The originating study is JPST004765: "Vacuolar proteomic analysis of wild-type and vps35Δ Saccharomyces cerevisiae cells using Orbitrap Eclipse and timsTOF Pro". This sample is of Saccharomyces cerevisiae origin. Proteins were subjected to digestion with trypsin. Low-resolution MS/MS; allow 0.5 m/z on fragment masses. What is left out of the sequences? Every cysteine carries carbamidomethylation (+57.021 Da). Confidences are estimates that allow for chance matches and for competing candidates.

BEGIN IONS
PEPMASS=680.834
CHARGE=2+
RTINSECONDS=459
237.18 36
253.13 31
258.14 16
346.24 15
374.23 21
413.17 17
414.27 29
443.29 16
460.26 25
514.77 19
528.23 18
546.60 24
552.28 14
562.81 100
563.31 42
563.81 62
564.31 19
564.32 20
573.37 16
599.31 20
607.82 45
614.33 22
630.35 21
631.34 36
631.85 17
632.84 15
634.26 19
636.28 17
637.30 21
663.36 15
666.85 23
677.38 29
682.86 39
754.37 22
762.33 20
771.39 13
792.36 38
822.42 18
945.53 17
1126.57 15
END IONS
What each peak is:
y6: 677.38
y9++ +HFY: 562.81
y10++ +H: 631.34
b2 +VH: 237.18
b3 +H: 374.23
b6 +FYS: 771.39
b8++ +EQ: 514.77
b10++ +VS: 607.82
y4-H2O: 443.29
y5-NH3: 573.37
y7-H2O: 822.42
a3: 346.24
Sequence: VHHFYSEQVSK
Assignment confidence: firm
Next best: none close
PTMs: none
Monoisotopic mass: 1359.6571 Da
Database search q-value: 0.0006
Protein match: Transcriptional regulatory protein UME1 (UME1, Q03010)
Position in protein: 336-346
Organism: Saccharomyces cerevisiae
Order taken from the database: F4-Y5, E7-Q8, V9-S10